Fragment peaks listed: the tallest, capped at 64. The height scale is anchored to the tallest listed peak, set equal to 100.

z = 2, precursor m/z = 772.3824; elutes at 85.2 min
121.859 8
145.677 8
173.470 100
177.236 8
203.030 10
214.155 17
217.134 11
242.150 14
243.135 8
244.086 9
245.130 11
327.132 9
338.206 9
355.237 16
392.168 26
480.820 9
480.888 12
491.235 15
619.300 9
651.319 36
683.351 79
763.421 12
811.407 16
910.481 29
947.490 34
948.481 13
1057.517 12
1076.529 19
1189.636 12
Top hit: LEPFM[+15.9949]VQPNPEAR
Posterior probability: 0.90
Molecular formula: C68H106N18O21S
Explained intensity: 39%
Bond coverage: 5 of 12
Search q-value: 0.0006
Protein: Tubby-related protein 3 (TULP3, O75386)
Location: 44-56
Organism: Homo sapiens
Precursor neutral mass: 1542.750 Da
Order not shown by the fragments: L1-E2, P3-F4, P8-R13
Matched peaks:
243.135 b2
392.168 internal-PFM[+15.9949]
491.235 internal-PFM[+15.9949]V
651.319 y11^2
683.351 y6
811.407 y7
910.481 y8
1057.517 y9

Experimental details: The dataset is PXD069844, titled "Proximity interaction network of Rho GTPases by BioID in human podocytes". The sample is from Homo sapiens. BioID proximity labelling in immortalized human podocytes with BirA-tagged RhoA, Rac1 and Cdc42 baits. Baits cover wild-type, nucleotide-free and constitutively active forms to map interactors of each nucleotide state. The sample: material: immortalized podocytes, streptavidin pulldown; treatment: BioID bait Rac1; genotype: nucleotide-free mutant. Digestion was done with trypsin. MS/MS acquired on Orbitrap Fusion.